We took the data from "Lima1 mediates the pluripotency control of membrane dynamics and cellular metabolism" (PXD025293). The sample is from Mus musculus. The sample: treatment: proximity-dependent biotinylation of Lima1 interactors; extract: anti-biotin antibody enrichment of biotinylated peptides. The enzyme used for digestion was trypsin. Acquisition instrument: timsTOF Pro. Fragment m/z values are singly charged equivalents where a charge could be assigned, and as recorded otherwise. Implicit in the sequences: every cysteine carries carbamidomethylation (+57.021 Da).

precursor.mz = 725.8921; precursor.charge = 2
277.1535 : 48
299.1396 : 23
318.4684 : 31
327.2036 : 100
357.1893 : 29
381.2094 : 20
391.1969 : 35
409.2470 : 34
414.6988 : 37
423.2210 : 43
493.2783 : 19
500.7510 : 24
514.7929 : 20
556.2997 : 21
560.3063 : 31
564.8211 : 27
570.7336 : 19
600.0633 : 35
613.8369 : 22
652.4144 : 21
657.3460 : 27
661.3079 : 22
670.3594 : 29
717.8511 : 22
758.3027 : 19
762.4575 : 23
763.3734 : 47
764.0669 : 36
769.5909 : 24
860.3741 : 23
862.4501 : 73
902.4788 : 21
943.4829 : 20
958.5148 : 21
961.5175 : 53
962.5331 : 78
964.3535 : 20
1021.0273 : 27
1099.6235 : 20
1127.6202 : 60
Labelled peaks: 277.1535 -> b2, 391.1969 -> b3, 862.4501 -> y8, 961.5175 -> y9
Sequence: LYNVVVDTEVTAK, fairly confident
Explained intensity: 16%
Protein: Structural maintenance of chromosomes protein 2 (Smc2, Q8CG48)
Measured neutral mass: 1449.770 Da